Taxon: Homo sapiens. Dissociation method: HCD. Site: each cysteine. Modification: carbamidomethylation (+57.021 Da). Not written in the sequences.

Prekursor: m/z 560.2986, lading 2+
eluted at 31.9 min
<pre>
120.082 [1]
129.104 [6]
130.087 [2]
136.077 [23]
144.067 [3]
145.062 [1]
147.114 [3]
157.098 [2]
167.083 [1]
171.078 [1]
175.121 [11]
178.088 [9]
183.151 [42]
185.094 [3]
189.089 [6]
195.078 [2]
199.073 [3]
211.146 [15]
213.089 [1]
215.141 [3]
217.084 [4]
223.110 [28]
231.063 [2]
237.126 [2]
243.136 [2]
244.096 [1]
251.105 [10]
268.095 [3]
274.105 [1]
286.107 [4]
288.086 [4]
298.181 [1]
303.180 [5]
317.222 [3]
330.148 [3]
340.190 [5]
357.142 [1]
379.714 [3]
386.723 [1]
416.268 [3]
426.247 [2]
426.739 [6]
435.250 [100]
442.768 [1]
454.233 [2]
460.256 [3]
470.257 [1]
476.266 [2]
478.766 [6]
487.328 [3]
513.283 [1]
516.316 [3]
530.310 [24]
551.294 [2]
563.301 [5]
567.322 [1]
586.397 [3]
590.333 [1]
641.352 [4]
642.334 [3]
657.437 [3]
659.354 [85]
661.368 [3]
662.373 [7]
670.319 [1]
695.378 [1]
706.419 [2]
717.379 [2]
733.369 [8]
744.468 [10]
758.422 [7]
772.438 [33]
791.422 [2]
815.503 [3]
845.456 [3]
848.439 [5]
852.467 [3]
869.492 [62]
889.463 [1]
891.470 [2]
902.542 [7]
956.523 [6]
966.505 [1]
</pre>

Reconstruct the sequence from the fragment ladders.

The precursor appears at m/z 560.2986 with charge 2+; its neutral mass is 1118.583 Da.

y-ion ladder, read starting at the C-terminus, from H2O plus a proton (19.018):
y1 175.121: +156.103 = R
y2 303.180: +128.059 = Q
y3 416.268: +113.088 = L/I
y4 530.310: +114.042 = N
y5 659.354: +129.044 = E
y6 772.438: +113.084 = L/I
y7 869.492: +97.054 = P
y8 956.523: +87.031 = S
Whole peptide (MH+) minus the last y ion: 163.07 = Y

The match is YSPIENIQR (calculated mass 1118.572 Da). Telling L from I takes more than these masses.

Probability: 99%
Labelled peaks: 136.077 = Imm-Y | 157.098 = internal SP-CO | 167.083 = internal SP-H2O | 175.121 = y1+ | 183.151 = internal PI-CO | 185.094 = internal SP | 211.146 = internal PI | 215.141 = internal IE-CO | 223.110 = a2+ | 243.136 = internal IE | 244.096 = internal EN | 251.105 = b2+ | 298.181 = internal SPI | 303.180 = y2+ | 330.148 = b3-H2O+ | 340.190 = internal PIE | 386.723 = y6++ | 416.268 = y3+ | 426.247 = y7-H2O++ | 426.739 = y7-NH3++ | 435.250 = y7++ | 454.233 = internal PIEN | 470.257 = y8-NH3++ | 478.766 = y8++ | 513.283 = y4-NH3+ | 530.310 = y4+ | 551.294 = p-H2O++ | 567.322 = internal PIENI | 659.354 = y5+ | 695.378 = internal PIENIQ | 772.438 = y6+ | 852.467 = y7-NH3+ | 869.492 = y7+ | 956.523 = y8+